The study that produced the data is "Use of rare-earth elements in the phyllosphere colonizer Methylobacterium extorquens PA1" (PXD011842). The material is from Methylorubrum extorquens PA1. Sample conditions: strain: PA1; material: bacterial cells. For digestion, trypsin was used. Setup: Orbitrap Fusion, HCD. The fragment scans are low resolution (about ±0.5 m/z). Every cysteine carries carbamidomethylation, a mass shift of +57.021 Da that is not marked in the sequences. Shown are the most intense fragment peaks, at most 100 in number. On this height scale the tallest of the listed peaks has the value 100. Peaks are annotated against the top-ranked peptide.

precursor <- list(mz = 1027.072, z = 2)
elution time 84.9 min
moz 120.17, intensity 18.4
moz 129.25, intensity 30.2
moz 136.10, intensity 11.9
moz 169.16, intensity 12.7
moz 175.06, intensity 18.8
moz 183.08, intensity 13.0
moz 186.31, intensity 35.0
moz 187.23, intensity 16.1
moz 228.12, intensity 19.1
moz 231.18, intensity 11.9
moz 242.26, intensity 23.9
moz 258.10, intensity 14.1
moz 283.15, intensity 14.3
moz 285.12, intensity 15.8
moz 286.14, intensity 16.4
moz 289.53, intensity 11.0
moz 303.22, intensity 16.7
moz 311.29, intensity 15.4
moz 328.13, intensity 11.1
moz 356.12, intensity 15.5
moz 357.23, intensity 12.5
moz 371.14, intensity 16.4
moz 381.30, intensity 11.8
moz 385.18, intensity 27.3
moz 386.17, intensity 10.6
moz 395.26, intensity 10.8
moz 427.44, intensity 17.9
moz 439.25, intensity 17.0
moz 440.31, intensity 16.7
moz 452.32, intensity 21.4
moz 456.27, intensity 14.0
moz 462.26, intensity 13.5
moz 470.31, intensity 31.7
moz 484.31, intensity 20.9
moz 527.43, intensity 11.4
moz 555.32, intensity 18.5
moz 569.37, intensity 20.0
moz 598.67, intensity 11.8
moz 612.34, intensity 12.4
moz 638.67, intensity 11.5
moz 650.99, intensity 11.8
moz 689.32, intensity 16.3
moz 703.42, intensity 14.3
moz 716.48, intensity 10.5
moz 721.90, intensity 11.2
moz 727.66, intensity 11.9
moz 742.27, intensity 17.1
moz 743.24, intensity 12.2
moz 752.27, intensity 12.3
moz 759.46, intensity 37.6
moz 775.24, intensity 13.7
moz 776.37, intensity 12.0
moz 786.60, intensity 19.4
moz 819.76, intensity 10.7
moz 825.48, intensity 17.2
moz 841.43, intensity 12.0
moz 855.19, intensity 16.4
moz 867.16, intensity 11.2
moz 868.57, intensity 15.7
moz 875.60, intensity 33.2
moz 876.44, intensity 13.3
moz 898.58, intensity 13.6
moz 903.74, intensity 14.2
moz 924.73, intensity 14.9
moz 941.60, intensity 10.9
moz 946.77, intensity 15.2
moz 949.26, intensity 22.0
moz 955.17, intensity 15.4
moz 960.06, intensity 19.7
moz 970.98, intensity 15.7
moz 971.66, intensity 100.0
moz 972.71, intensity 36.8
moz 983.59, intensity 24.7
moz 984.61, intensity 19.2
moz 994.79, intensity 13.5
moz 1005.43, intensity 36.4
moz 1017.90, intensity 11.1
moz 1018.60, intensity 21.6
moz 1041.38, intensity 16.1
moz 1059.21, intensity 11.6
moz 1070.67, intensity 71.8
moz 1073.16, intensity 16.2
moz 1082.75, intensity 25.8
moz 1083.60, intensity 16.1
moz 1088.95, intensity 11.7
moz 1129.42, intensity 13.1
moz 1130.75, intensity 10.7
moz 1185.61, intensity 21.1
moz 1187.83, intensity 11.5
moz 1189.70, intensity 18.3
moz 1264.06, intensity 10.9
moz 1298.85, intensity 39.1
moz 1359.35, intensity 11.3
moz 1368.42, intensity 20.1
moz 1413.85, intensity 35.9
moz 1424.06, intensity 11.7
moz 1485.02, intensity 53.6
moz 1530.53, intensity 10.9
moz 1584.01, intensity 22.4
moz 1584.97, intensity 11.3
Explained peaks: 175.06 y1; 242.26 b2; 371.14 b3; 452.32 b4-H2O; 470.31 b4; 569.37 b5; 759.46 y7; 868.57 b8; 971.66 y9; 972.71 y9 13C; 983.59 b9; 984.61 b9 13C; 1070.67 y10; 1082.75 b10; 1083.60 b10 13C; 1185.61 y11; 1298.85 y12; 1413.85 y13; 1485.02 y14; 1584.01 y15; 1584.97 y15 13C
Candidate: LKEVVADLDVPDGMGIILR 99%
Molecular formula: C91H157N23O28S | Intensity explained: 35% | Neutral mass: 2052.129 Da | Residues the ladder does not order: L1-K2, P11-D12, G13-L18